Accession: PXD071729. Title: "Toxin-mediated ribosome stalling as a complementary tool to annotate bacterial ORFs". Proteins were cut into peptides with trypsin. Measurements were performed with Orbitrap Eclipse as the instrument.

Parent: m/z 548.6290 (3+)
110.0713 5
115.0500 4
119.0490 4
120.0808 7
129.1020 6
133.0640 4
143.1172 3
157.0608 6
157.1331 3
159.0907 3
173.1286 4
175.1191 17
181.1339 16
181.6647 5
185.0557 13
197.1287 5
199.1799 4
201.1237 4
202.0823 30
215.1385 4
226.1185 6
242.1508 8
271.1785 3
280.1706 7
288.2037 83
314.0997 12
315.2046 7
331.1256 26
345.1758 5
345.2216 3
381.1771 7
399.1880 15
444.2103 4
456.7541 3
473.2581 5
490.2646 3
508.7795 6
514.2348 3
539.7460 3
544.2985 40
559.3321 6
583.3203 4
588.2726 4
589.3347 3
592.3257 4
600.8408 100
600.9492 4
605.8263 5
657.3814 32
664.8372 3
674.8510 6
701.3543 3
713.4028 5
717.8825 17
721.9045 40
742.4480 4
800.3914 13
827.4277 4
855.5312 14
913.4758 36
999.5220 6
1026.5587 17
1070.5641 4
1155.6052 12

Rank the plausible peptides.
SNEILAATGIDRDLR, near certain

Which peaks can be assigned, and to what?
600.8408 y11^2, 288.2037 y2, 544.2985 y10^2, 721.9045 y13^2, 657.3814 y12^2, 202.0823 b2, 331.1256 b3, 175.1191 y1, 185.0557 b2-NH3, 314.0997 b3-NH3, 280.1706 y4^2, 508.7795 y9^2, 559.3321 y4, 999.5220 y9-NH3, 473.2581 y8^2, 592.3257 y11-NH3^2, 444.2103 b4, 1070.5641 y10-NH3, 271.1785 y2-NH3

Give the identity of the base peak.
m/z 600.8408 is assigned as y11^2, that is, the last 11 residues (LAATGIDRDLR), charge 2+.

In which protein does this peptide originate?
Small ribosomal subunit protein uS13 (rpsM, P9WH61), residues 30 to 44.

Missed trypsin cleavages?
Cleavage did not occur after R12; the total is 1.

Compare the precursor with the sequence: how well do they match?
theoretical_mz=548.6286; error=+0.8 ppm.